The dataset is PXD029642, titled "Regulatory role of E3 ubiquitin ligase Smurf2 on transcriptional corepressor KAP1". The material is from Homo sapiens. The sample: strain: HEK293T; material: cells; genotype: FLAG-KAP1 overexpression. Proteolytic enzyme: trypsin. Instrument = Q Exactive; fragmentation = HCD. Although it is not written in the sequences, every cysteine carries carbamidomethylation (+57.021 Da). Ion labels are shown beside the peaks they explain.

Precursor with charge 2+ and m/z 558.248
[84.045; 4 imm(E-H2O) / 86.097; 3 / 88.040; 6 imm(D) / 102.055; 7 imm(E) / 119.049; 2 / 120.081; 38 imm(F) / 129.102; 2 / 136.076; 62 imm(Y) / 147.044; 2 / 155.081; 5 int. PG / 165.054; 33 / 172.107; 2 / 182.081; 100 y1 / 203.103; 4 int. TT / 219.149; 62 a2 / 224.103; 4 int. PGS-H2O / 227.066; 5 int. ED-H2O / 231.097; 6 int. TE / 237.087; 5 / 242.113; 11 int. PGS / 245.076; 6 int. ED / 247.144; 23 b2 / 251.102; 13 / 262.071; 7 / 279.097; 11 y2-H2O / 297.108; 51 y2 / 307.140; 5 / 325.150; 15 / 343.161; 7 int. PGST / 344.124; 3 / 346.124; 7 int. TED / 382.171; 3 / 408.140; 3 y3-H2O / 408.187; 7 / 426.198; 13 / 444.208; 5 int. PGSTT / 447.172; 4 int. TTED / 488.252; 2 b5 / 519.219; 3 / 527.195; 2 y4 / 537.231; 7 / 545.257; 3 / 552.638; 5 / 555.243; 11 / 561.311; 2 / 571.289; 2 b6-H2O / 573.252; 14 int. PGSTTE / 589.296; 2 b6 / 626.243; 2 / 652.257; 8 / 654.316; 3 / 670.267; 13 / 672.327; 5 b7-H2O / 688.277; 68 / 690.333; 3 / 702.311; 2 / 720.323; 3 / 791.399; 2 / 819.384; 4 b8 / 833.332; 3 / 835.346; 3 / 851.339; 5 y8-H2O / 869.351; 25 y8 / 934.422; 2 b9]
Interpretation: VFPGSTTEDY (prob. 99%)
PTMs: none; Theoretical neutral mass: 1114.4819 Da; Bonds covered: 5 of 9; Protein's organism: Homo sapiens; Precursor neutral mass: 1114.481 Da; Cleavage: one end was not made by the enzyme